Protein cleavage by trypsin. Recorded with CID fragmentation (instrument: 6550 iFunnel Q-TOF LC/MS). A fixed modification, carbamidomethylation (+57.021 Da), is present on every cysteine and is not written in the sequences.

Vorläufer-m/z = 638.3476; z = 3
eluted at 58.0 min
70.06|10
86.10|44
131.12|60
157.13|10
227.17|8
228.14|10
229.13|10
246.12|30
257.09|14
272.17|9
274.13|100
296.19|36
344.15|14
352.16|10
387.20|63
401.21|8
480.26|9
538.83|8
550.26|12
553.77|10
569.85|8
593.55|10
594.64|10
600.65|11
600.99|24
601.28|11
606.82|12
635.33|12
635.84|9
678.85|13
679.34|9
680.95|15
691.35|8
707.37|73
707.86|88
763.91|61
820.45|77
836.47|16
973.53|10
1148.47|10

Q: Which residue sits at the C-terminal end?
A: Residue: arginine (R).

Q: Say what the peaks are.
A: [(480.26, "y4"), (836.47, "y8"), (973.53, "y9 +H"), (606.82, "y12²⁺ +PAA"), (635.33, "y13²⁺ +G"), (678.85, "y14²⁺ +S"), (707.37, "y15²⁺ +G"), (763.91, "y16²⁺ +I"), (820.45, "y17²⁺ +I"), (600.65, "y18³⁺ +C"), (274.13, "b2 +LC"), (387.20, "b3 +I"), (229.13, "y2-NH3"), (246.12, "a2"), (70.06, "P immonium"), (86.10, "L/I immonium"), (707.86, "y15²⁺+i")]

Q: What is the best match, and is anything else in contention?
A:
* LCIIGSGPAAHTAAIYAAR (90%)